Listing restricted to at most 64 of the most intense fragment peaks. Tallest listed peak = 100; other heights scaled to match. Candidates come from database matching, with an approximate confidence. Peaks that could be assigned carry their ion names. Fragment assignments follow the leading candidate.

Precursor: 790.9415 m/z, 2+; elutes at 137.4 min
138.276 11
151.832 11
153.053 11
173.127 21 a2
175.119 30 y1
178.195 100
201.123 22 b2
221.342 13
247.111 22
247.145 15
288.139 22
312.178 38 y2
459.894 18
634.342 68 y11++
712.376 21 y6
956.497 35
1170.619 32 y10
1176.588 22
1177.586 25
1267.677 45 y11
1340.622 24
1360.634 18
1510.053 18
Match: SIIPPLFTVSVDHR
Est. probability: 90%
Next best: none
Modifications: none; Formula: C73H117N19O20; Error: -2.4 ppm; Explained intensity: 43%; Bonds covered: 6 of 13; Organism: Homo sapiens; Neutral mass: 1579.868 Da

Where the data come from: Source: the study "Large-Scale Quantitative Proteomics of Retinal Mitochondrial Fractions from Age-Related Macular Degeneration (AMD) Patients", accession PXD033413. The biological source of the sample is Homo sapiens. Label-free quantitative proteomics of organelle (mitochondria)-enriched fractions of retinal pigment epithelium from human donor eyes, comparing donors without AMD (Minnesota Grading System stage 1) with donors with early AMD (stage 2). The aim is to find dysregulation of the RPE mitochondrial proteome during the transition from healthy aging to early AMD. Conditions of this sample: material: retinal pigment epithelium, organelle-enriched fraction; clinical group: no AMD (Minnesota Grading System stage 1). For digestion, trypsin was used. Which instrument? Orbitrap Fusion Lumos.